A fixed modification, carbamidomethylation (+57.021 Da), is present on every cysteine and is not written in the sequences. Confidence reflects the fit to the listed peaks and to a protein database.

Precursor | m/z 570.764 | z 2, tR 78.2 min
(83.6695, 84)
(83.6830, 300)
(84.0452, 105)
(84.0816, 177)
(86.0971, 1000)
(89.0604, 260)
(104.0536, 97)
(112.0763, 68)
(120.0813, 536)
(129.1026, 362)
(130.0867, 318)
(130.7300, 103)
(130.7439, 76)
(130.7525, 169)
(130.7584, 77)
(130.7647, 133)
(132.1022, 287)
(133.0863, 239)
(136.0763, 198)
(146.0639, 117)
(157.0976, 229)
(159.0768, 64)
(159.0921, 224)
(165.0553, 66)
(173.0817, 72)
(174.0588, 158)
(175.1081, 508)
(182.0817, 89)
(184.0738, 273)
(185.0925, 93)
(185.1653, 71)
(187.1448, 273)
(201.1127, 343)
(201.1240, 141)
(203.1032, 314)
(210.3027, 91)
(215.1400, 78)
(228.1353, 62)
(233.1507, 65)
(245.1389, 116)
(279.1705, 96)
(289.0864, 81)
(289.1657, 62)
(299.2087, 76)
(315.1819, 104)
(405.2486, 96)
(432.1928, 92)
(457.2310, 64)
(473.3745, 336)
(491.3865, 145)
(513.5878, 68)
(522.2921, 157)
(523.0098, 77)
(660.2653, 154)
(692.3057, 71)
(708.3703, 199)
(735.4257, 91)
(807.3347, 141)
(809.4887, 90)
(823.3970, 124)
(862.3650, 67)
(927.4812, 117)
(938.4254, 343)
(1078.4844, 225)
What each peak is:
mz,ion
132.1022,y1 +L
279.1705,y2 +F
522.2921,y4 +KD
708.3703,y5 +W
823.3970,y6 +D
938.4254,y7 +D
203.1032,b2 +TT
862.3650,b7
185.0925,b2-H2O
175.1081,a2
84.0816,imm(K-NH3)
86.0971,imm(L/I)
120.0813,imm(F)
159.0921,imm(W)
Best match: TTDDWKDFL
Reliability: 99%
Close rivals: none found
Modifications: none; Elemental formula: C52H73N11O18; Calculated monoisotopic mass: 1139.5135 Da; Intensity explained: 37%; Bonds covered: 6 of 8; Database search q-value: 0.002; Protein's organism: Homo sapiens; Neutral mass: 1139.513 Da; Residues whose order the peaks leave open: K6-D7

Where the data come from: Organism of origin: Homo sapiens. Digestion protocol: none (no protease). The data come from Q Exactive HF.